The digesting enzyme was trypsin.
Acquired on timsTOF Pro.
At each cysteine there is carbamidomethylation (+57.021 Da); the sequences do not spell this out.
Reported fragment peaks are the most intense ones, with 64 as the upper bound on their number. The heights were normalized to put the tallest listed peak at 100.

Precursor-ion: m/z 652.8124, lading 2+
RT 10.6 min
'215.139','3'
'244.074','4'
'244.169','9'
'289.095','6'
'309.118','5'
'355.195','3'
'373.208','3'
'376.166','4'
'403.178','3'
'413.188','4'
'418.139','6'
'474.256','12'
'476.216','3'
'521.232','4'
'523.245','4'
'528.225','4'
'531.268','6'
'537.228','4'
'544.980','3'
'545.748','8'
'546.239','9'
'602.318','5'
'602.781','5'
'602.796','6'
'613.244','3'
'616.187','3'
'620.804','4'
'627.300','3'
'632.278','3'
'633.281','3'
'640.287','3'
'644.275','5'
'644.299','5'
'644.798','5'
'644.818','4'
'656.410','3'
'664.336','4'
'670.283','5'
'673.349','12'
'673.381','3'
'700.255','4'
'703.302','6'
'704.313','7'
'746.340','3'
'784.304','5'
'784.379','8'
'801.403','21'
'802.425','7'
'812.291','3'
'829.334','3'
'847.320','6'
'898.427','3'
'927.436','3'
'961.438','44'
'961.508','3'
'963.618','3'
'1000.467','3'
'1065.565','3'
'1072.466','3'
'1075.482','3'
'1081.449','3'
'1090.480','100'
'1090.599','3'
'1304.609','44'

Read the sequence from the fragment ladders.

For precursor m/z 652.8124 and charge 2+: neutral mass 1303.610 Da.

We read the y series from the C-terminus, starting from water plus a proton (19.018):
y2 244.169: +225.151 = possibly K + P
y3 373.208: +129.039 = E
y4 474.256: +101.048 = T
y5 602.318: +128.062 = Q
y6 673.349: +71.031 = A
y7 801.403: +128.054 = Q
y8 961.438: +160.035 = C(+57.02)
y9 1090.480: +129.042 = E
Last y -> MH+ (whole peptide): 214.14 = possibly L/I + T

Start at 1.007 (a proton) and follow the b series from the N-terminus:
b2 215.139: +214.132 = possibly L/I + T
b(n) 632.278: +417.139 = a gap that this step does not resolve
b(n) 703.302: +71.024 = A

Together the steps give (214.132 Da)ECQAQTE(225.151 Da), with each open stretch written as its mass.

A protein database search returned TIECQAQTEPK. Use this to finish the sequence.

214.132 Da is TI, whose residues add up to 214.132.
225.151 Da is PK, whose residues add up to 225.148.
Calculated mass 1303.608 Da; observed 1303.610 Da.

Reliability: 0.99
Peak labels:
215.139,b2
244.169,y2
289.095,internal CQ
355.195,y3-H2O
373.208,y3
418.139,internal ECQ
474.256,y4
537.228,y9-NH3(2+)
545.748,y9(2+)
602.318,y5
632.278,b5
644.299,precursor-NH3(2+)
644.798,precursor-NH3(2+) iso1
673.349,y6
703.302,b6
784.379,y7-NH3
801.403,y7
961.438,y8
1072.466,y9-H2O
1090.480,y9
1304.609,precursor